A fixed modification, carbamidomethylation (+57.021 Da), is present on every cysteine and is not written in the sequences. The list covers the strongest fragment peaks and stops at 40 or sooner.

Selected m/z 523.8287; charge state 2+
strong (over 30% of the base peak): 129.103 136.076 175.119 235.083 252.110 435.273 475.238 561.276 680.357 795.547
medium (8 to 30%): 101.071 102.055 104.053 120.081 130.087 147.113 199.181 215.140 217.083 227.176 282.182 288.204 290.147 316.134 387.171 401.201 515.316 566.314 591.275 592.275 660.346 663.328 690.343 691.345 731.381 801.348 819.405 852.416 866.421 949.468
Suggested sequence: NHPALILIR
Confidence: fairly high, 90%
Monoisotopic mass: 1045.6396 Da
Mass error: +3.1 ppm
Bond coverage: 3 of 8
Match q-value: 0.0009
Protein match: FAST kinase domain-containing protein 4 (Tbrg4, G3HMC7)
Location: 96-104
Order not shown by the fragments: N1-H2, P3-L7
Peaks accounted for:
mz,ion
175.119,y1
288.204,y2
795.547,y7
252.110,b2
235.083,b2-NH3
515.316,precursor-NH3^2
282.182,internal PAL
Further peaks fit a co-eluting peptide: DEKDSQGENMFLR (3+), giving y3 435.273, y4 566.314, y5 680.357, y7 866.421

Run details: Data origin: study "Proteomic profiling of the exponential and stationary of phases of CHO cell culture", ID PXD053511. Sample from Cricetulus griseus. Enzyme: trypsin. Spectra were acquired by HCD fragmentation; the instrument was Orbitrap Eclipse.